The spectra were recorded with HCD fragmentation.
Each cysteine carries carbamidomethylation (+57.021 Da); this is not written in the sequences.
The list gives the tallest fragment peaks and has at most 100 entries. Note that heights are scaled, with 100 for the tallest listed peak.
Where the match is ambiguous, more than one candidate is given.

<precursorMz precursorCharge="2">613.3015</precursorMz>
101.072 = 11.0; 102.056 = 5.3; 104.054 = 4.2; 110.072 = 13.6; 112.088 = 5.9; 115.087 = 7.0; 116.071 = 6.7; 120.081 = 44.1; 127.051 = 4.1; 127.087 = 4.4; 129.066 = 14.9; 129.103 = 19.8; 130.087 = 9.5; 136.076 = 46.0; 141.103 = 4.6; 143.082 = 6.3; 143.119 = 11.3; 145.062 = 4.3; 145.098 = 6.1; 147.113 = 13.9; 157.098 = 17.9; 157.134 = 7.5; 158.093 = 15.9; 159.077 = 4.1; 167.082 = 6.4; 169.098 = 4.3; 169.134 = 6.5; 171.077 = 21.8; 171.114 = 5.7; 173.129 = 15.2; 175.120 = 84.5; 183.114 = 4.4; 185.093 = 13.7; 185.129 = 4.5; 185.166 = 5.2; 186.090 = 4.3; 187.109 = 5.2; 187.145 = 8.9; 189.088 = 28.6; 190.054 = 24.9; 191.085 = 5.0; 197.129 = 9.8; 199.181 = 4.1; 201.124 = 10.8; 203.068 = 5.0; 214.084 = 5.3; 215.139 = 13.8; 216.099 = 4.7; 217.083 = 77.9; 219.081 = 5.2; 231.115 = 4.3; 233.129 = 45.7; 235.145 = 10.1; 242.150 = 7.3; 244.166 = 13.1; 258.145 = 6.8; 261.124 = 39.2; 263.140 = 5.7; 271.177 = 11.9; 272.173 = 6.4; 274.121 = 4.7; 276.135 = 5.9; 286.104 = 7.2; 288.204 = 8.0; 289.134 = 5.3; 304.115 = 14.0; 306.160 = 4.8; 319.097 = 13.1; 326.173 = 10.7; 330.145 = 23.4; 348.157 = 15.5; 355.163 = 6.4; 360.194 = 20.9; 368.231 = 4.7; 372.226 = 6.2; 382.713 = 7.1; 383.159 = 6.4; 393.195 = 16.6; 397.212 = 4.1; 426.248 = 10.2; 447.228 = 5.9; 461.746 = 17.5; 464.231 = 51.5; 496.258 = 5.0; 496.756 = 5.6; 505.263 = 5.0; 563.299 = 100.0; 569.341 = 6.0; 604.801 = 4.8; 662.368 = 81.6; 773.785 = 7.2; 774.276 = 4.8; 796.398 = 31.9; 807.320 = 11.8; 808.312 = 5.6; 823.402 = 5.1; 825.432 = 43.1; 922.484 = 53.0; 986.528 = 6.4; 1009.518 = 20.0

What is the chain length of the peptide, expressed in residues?
Number of residues: 11.

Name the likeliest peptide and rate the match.
TDSPYVVASMR
Conf.: 99%

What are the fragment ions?
104.054 (imm(M)); 112.088 (imm(R-NH3)); 136.076 (imm(Y)); 143.119 (internal-VA-CO); 157.098 (internal-SP-CO); 158.093 (y1-NH3); 159.077 (internal-AS); 167.082 (internal-SP-H2O); 171.114 (internal-VA); 175.120 (y1); 185.093 (internal-SP); 189.088 (a2); 191.085 (internal-SM-CO); 203.068 (internal-DS); 217.083 (b2); 219.081 (internal-SM); 233.129 (internal-PY-CO); 235.145 (internal-YV-CO); 258.145 (internal-VAS); 261.124 (internal-PY); 263.140 (internal-YV); 286.104 (b3-H2O); 289.134 (y2-NH3); 304.115 (b3); 306.160 (y2); 330.145 (internal-SPY-H2O); 348.157 (internal-SPY); 360.194 (internal-PYV); 383.159 (b4-H2O); 393.195 (y3); 447.228 (internal-SPYV); 461.746 (y8 2+); 464.231 (y4); 496.258 (y9-H2O 2+); 496.756 (y9-H2O 2+ isotope); 505.263 (y9 2+); 563.299 (y5); 662.368 (y6); 825.432 (y7); 922.484 (y8); 1009.518 (y9)

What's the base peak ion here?
That peak, m/z 563.299, is y5: the last 5 residues (VASMR), charge 1+.

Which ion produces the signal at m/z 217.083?
For m/z 217.083, the assignment is b2: the first 2 residues (TD), charge 1+.

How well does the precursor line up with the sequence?
Computed m/z 613.2977, giving +6.2 ppm error.

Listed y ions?
y1, y2, y3, y4, y5, y6, y7, y8 and y9.